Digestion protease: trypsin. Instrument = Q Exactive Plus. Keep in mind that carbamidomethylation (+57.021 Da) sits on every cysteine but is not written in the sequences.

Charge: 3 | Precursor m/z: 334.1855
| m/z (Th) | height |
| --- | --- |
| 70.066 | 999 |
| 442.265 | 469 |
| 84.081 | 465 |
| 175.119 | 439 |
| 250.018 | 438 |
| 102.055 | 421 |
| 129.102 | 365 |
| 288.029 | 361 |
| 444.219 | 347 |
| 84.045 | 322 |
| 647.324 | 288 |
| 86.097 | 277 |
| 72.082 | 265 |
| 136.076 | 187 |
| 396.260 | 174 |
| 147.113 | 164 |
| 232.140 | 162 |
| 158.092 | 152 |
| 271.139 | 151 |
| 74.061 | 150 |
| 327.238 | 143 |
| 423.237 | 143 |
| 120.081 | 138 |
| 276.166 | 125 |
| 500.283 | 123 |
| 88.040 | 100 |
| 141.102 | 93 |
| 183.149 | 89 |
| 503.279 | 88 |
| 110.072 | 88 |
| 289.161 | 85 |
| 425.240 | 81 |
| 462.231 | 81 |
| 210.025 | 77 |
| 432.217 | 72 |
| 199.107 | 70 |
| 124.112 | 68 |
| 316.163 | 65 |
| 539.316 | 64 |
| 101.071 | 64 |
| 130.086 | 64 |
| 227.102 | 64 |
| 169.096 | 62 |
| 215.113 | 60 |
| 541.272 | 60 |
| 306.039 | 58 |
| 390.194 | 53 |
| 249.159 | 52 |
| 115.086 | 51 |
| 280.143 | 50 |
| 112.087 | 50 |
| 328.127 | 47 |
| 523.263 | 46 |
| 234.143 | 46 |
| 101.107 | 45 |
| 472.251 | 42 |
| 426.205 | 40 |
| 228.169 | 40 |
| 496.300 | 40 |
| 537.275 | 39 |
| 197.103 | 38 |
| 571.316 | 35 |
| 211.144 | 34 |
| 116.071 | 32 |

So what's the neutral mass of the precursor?
The calculation (m/z − 1.00728) × 3 returns 999.535 Da.

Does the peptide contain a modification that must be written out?
No modification to report.

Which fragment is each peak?
y(1) = 175.119 | y(2) = 232.140 | y(4) = 462.231 | y(5)++ = 280.143 | b(2) = 228.169 | b(3) = 327.238 | b(4) = 442.265 | b(5) = 539.316 | y(1)-NH3 = 158.092 | y(2)-NH3 = 215.113 | y(3)-NH3 = 316.163 | y(4)-H2O = 444.219 | y(5)-H2O = 541.272 | y(5)-H2O++ = 271.139 | b(2)-NH3 = 211.144 | b(4)-NH3 = 425.240 | a(1) = 101.107 | Imm-P = 70.066 | Imm-V = 72.082 | Imm-T = 74.061 | Imm-E-H2O = 84.045 | Imm-K-NH3 = 84.081 | Imm-D = 88.040 | Imm-E = 102.055 | Imm-R-NH3 = 112.087

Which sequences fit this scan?
1. KVVDPETGR, almost certain, 99%